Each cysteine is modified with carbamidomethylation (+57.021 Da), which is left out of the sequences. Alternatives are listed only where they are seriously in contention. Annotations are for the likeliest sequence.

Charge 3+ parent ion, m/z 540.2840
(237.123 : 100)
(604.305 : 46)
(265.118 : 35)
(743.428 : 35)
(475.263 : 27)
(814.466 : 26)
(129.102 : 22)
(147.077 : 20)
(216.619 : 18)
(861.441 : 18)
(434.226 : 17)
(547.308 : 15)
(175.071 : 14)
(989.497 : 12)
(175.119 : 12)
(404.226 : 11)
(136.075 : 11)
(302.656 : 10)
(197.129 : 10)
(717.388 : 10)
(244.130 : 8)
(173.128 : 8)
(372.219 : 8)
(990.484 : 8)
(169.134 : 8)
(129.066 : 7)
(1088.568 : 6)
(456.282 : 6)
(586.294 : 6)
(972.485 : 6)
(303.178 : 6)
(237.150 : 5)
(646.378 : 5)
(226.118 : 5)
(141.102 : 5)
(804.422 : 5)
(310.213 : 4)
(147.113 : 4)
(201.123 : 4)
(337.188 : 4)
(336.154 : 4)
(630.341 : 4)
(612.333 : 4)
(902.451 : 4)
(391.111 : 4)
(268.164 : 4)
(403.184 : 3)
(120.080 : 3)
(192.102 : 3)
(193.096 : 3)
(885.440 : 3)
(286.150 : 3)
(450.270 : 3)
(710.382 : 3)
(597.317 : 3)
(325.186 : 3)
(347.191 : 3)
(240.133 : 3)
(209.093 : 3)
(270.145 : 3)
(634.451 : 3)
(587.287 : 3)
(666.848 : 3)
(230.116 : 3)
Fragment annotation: a_2 147.077, b_2 175.071, y_1 175.119, b_3-H2O 270.145, y_2-NH3 286.150, y_5++ 302.656, y_2 303.178, b_4 403.184, y_3 404.226, int LDKV 456.282, y_4 475.263, y_5-H2O 586.294, y_5 604.305, b_6-H2O 612.333, b_6 630.341, y_6 717.388, y_7 804.422, y_8 861.441, b_9-NH3 885.440, b_9 902.451, y_9 989.497, y_10 1088.568
Best hit: SSLDKVQGSIEATQR
Probability: 0.99
Modified residues: none
Molecular formula: C66H115N21O26
Share of listed intensity explained: 35%
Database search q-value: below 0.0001
Protein's organism: Echinococcus multilocularis
Precursor neutral mass: 1617.830 Da
Order not shown by the fragments: L3-D4

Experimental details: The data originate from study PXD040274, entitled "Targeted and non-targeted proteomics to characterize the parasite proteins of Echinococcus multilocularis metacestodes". The sample comes from Echinococcus multilocularis. The study characterises the proteome of in vitro grown Echinococcus multilocularis metacestodes, comparing vesicle tissue, vesicle fluid and conditioned culture medium, plus vesicle fluid from infected mice, and uses targeted proteomics to follow uptake of HA-tagged antigen B subunits. Sample conditions: material: metacestode vesicle tissue; method: nanoLC C18, Q Exactive, data-dependent label-free. The sample was digested using trypsin. Fragmentation was carried out by HCD.